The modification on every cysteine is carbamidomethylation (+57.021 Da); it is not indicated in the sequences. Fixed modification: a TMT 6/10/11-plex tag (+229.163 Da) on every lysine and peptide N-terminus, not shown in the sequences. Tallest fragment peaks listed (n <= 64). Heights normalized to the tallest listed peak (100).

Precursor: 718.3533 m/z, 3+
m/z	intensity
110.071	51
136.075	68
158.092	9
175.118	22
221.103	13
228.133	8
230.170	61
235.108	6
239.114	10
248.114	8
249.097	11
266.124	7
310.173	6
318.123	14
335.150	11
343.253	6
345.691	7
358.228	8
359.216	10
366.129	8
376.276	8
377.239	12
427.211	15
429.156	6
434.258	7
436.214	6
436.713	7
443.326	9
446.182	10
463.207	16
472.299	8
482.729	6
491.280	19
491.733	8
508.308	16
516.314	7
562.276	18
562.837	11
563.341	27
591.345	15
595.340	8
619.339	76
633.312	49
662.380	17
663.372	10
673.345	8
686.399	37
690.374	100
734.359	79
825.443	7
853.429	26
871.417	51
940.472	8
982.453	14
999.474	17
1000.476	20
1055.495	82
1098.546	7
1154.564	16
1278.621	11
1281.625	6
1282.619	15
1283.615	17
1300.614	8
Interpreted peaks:
175.12	y_1 +R
335.15	y_2 +C
463.21	y_3 +Q
562.28	y_4 +V
633.31	y_5 +A
734.36	y_6 +T
871.42	y_7 +H
436.21	y_7(2+)
999.47	y_8 +Q
1098.55	y_9 +V
1300.61	y_11 +SD
377.24	b_1 +F
434.26	b_2 +G
491.28	b_3 +G
619.34	b_4 +Q
690.37	b_5 +A
853.43	b_6 +Y
940.47	b_7 +S
1055.50	b_8 +D
1154.56	b_9 +V
1282.62	b_10 +Q
158.09	y_1-NH3
318.12	y_2-NH3
446.18	y_3-NH3
427.21	y_7-H2O(2+)
982.45	y_8-NH3
491.73	y_8-NH3(2+)
673.35	b_5-NH3
591.35	a_4
662.38	a_5
825.44	a_6
221.10	internal-HT-H2O
228.13	internal-VQ
235.11	internal-AY
239.11	internal-HT
266.12	internal-QH
366.13	internal-YSD
110.07	Imm-H
136.08	Imm-Y
230.17	whole tag
436.71	y_7(2+) 13C
1000.48	y_8 13C
1283.62	b_10 13C
Match: FGGQAYSDVQHTAVQCR
Confidence: 99%
PTMs: only the fixed ones
Calculated mass: 2152.0323 Da
Share of listed intensity explained: 82%
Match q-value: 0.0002
Organism: Mus musculus
Precursor neutral mass: 2152.038 Da

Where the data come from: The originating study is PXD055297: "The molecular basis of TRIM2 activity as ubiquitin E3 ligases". Species in the dataset: Homo sapiens and Mus musculus. Sample conditions: method: TMT isobaric labelling, high pH reversed-phase fractionation, nanoLC-MS/MS DDA; fraction: fraction 10. For digestion, trypsin was used. Dissociation method: HCD.